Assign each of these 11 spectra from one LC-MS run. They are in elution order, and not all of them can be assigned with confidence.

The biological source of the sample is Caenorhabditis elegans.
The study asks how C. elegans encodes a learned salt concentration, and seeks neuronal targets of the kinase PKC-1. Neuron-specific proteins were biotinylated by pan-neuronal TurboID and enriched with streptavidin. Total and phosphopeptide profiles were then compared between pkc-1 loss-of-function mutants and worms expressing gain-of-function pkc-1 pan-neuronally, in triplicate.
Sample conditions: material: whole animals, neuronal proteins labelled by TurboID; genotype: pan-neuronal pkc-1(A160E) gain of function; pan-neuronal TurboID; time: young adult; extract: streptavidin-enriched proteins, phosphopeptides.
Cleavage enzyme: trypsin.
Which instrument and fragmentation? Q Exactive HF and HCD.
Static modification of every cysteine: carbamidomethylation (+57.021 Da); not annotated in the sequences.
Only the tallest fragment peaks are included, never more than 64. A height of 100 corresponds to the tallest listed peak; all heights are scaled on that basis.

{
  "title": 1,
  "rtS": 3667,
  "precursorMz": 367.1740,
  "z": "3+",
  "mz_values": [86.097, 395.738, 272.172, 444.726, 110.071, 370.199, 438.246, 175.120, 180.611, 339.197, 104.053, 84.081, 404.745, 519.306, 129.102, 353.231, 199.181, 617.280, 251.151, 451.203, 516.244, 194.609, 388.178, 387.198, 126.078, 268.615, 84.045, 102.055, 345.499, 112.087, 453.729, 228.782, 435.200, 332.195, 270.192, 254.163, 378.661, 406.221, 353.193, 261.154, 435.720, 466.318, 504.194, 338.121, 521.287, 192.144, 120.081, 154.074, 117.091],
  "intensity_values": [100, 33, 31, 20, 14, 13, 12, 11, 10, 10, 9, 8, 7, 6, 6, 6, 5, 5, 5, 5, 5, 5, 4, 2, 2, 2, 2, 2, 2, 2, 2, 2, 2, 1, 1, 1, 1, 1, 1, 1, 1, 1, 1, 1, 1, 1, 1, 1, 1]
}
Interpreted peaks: 86.10 is immonium L/I, 272.17 is y2, 444.73 is y7-H3PO4(2+), 438.25 is y4-H3PO4, 175.12 is y1, 199.18 is a2, 451.20 is int LRT[+79.9663], 388.18 is y6-H3PO4(2+), 268.62 is y4(2+), 112.09 is immonium R-NH3, 270.19 is int LR, 254.16 is y2-H2O, 466.32 is b4-H3PO4, 338.12 is int RT[+79.9663], 192.14 is b3(2+)
Best match: ILRT[+79.9663]PS[+79.9663]PR
Certainty: confident, 99%
Modified residues: phosphorylation on T4 and phosphorylation on S6; Mass error: +1.2 ppm; Protein's organism: Caenorhabditis elegans

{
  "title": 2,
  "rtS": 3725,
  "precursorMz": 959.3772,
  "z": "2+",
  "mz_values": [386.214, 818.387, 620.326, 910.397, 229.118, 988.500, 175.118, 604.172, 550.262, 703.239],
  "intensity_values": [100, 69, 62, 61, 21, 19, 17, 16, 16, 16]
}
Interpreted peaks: 386.21 is y3, 818.39 is y7-H3PO4, 620.33 is y5, 229.12 is b2, 988.50 is y9-H3PO4, 175.12 is y1, 703.24 is b6
Best match: VEDDEDEAVES[+79.9663]PHPNR
Certainty: fairly confident, 90%
Modified residues: phosphorylation on S11; Mass error: -1.4 ppm; Protein's organism: Caenorhabditis elegans

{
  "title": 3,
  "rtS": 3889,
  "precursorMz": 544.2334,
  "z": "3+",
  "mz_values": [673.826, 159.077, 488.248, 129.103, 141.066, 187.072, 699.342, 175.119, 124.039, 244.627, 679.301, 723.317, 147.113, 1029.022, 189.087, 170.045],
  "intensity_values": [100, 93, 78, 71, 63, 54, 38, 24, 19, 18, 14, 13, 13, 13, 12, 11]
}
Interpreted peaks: 673.83 is y12-H3PO4(2+), 159.08 is a2, 488.25 is y4, 187.07 is b2, 699.34 is y6, 175.12 is y1, 244.63 is y4(2+), 679.30 is y11(2+), 189.09 is int ST
Best match: GESTSRFS[+79.9663]PNPSER
Certainty: leaning, 70%
Next best: GESTS[+79.9663]RFSPNPSER (doubtful, 10%); GEST[+79.9663]SRFSPNPSER (doubtful, 5%)
The peaks do not settle the modification site.
Protein's organism: Caenorhabditis elegans

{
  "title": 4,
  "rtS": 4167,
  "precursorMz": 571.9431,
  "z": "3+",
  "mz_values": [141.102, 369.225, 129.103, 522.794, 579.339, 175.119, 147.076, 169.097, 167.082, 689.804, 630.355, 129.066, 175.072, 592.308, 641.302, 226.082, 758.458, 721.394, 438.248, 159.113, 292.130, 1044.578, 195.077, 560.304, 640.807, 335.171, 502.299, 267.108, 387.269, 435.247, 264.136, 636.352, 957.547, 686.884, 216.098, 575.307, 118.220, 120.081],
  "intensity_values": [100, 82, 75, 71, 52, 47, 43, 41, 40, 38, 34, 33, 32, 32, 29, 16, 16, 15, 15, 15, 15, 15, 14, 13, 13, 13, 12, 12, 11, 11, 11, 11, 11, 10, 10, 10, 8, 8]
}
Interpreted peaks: 522.79 is y9(2+), 579.34 is y10(2+), 175.12 is y1, 147.08 is a2, 630.36 is y5, 175.07 is b2, 758.46 is y6, 721.39 is y13-H3PO4(2+), 1044.58 is y9, 502.30 is y4, 387.27 is y3, 435.25 is y7-NH3(2+), 636.35 is y11(2+), 957.55 is y8, 686.88 is y12(2+)
Best match: SSS[+79.9663]TNLSAQKQDIVR
Certainty: fairly confident, 90%
Next best: SSST[+79.9663]NLSAQKQDIVR (doubtful, 5%)
The peaks do not settle the modification site.
Modified residues: phosphorylation on S3; Mass error: -1.1 ppm; Protein's organism: Caenorhabditis elegans

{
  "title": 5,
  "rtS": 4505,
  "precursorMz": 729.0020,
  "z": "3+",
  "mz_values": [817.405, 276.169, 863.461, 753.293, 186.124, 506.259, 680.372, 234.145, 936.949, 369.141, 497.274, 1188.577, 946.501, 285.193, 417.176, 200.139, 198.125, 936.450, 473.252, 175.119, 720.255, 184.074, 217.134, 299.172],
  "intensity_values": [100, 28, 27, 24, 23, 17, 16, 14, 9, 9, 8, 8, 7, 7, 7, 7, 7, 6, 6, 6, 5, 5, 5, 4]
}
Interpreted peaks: 817.41 is y7, 276.17 is y2, 753.29 is b8, 506.26 is y4, 936.95 is y19-H3PO4(2+) isotope, 1188.58 is y11, 417.18 is int PFGD, 200.14 is int AK, 198.13 is b2-H2O, 936.45 is y19-H3PO4(2+), 473.25 is y8(2+), 175.12 is y1, 299.17 is b3-H3PO4
Best match: KST[+79.9663]GGGANPFGDAKPVDTETR
Certainty: tentative, 45%
Next best: KS[+79.9663]TGGGANPFGDAKPVDTETR (tentative, 40%)
The peaks do not settle the modification site.
Protein's organism: Caenorhabditis elegans

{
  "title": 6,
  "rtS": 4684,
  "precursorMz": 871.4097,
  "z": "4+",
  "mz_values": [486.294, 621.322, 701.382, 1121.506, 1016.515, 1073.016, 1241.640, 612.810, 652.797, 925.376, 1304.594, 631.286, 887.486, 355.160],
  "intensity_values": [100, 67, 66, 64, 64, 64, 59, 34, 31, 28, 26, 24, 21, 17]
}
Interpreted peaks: 486.29 is y4, 621.32 is y11(2+), 701.38 is y6, 1121.51 is b19(2+), 1016.52 is y9, 1241.64 is y11, 612.81 is y11-NH3(2+), 925.38 is b7, 631.29 is b5-H3PO4, 887.49 is y8, 355.16 is int PQE
Best match: RFEES[+79.9663]PVPSEKHHDQSSALPQESVSQPIEK
Certainty: tentative, 60%
Next best: something unlisted (tentative, 40%)

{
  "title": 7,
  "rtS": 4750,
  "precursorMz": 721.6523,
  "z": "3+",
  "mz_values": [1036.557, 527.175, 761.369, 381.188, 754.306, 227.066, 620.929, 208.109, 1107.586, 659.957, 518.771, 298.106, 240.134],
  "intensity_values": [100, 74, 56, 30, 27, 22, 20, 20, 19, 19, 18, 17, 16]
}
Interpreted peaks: 761.37 is y6, 381.19 is y6(2+)
Best match: IYYKIEHNCT[+79.9663]YS[+79.9663]GKVK
Certainty: doubtful, 10%
Next best: IY[+79.9663]YKIEHNCTYS[+79.9663]GKVK (doubtful, 10%); IYYKIEHNCTY[+79.9663]S[+79.9663]GKVK (doubtful, 10%); IY[+79.9663]YKIEHNCT[+79.9663]YSGKVK (doubtful, 5%); something unlisted (leaning, 65%)
The peaks do not settle the modification site.

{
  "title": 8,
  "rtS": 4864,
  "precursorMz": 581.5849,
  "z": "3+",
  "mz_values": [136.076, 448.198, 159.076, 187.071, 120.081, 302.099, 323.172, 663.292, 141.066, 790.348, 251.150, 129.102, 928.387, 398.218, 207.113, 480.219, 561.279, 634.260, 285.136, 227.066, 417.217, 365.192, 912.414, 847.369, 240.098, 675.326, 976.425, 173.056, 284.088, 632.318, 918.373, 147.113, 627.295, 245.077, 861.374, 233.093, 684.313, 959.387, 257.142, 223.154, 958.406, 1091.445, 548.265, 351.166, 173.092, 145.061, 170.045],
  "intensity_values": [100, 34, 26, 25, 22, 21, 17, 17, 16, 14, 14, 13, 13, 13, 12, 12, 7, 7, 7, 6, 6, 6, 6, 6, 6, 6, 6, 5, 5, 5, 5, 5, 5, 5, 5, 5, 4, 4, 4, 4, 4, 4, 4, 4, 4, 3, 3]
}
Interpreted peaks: 129.10 is y1-H2O, 417.22 is b5, 847.37 is b9, 976.43 is b10, 147.11 is y1, 959.39 is b10-NH3, 257.14 is b6-NH3(2+), 958.41 is b10-H2O, 145.06 is b2
Best match: SGGSKISDDEGDSM[+15.9949]DVK
Certainty: fairly confident, 90%
Modified residues: oxidation on M14; Mass error: +0.9 ppm; Protein's organism: Caenorhabditis elegans

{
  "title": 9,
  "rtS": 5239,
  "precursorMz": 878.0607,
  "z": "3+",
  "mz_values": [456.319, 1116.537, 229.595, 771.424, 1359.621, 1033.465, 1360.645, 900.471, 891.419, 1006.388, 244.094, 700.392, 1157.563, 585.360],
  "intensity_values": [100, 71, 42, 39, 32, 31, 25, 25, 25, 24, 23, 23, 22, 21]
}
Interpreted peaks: 456.32 is y4, 1116.54 is y10, 771.42 is y7, 1359.62 is y12, 900.47 is y8, 1006.39 is b9, 244.09 is int NE, 700.39 is y6, 585.36 is y5
Best match: VSNQSS[+79.9663]PPEPAVNESEEADEPVLK
Certainty: tentative, 60%
Next best: VSNQS[+79.9663]SPPEPAVNESEEADEPVLK (doubtful, 15%); VS[+79.9663]NQSSPPEPAVNESEEADEPVLK (doubtful, 15%)
The peaks do not settle the modification site.
Protein's organism: Caenorhabditis elegans

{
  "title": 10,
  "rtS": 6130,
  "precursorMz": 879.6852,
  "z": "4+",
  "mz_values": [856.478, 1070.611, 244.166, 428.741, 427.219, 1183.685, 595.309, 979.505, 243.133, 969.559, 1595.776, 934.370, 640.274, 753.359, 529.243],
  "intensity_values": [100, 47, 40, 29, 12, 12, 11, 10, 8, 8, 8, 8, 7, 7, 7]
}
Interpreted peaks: 856.48 is y8, 1070.61 is y10, 244.17 is y2, 428.74 is y8(2+), 427.22 is int PTVE, 1183.69 is y11, 979.51 is b9, 243.13 is b2, 969.56 is y9, 1595.78 is b16
Best match: IEEKPEGPVTSQTAGAPS[+79.9663]GSSNQLTLPTVESVPK
Certainty: doubtful, 15%
Next best: IEEKPEGPVTSQTAGAPSGSS[+79.9663]NQLTLPTVESVPK (doubtful, 15%); IEEKPEGPVTSQTAGAPSGS[+79.9663]SNQLTLPTVESVPK (doubtful, 15%); IEEKPEGPVTS[+79.9663]QTAGAPSGSSNQLTLPTVESVPK (doubtful, 5%); something unlisted (tentative, 50%)
The peaks do not settle the modification site.

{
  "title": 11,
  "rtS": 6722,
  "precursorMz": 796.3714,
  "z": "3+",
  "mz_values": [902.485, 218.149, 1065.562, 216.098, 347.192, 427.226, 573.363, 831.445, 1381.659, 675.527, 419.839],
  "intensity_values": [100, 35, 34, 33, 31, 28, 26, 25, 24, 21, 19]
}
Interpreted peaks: 902.49 is y8, 218.15 is y2, 1065.56 is y9, 216.10 is b2, 347.19 is y3, 427.23 is b4-H3PO4, 573.36 is y5, 831.45 is y7, 1381.66 is y12
Best match: SQKT[+79.9663]PPSSLNDSYAEELLEAK
Certainty: leaning, 65%
Next best: SQKTPPS[+79.9663]SLNDSYAEELLEAK (doubtful, 10%); SQKTPPSS[+79.9663]LNDSYAEELLEAK (doubtful, 5%); something unlisted (doubtful, 20%)
The peaks do not settle the modification site.
Protein's organism: Caenorhabditis elegans